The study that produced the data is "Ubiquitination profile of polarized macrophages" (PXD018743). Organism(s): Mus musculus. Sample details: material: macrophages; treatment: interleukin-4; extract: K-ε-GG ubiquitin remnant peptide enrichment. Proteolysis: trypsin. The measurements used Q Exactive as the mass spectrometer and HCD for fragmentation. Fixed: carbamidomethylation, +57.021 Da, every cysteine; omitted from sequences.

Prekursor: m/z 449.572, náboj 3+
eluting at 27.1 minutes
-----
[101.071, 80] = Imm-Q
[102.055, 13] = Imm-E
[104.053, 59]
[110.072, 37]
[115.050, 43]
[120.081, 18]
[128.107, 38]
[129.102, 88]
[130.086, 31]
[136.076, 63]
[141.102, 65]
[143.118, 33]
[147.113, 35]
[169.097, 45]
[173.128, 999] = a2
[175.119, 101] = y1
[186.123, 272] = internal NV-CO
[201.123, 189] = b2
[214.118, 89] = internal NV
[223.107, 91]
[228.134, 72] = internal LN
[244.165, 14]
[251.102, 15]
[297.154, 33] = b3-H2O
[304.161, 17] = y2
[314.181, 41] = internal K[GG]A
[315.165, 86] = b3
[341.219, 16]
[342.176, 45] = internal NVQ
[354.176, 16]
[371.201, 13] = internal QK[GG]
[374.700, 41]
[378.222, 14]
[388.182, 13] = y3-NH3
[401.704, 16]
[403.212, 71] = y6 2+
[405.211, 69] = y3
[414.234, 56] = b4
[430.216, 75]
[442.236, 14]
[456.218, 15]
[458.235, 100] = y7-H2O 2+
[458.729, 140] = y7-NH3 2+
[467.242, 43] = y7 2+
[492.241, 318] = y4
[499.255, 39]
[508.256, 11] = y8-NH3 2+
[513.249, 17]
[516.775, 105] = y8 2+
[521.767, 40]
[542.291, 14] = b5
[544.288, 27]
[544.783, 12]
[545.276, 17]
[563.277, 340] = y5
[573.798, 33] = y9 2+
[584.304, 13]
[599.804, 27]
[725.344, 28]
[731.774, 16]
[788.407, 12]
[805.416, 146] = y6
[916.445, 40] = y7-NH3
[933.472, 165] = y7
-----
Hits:
  SLNVQK[GG]ASTER (99%)
Mods: a diglycine remnant of ubiquitin on K6 | Matched intensity: 77% | Precursor neutral mass: 1345.694 Da | Residues the ladder does not order: S1-L2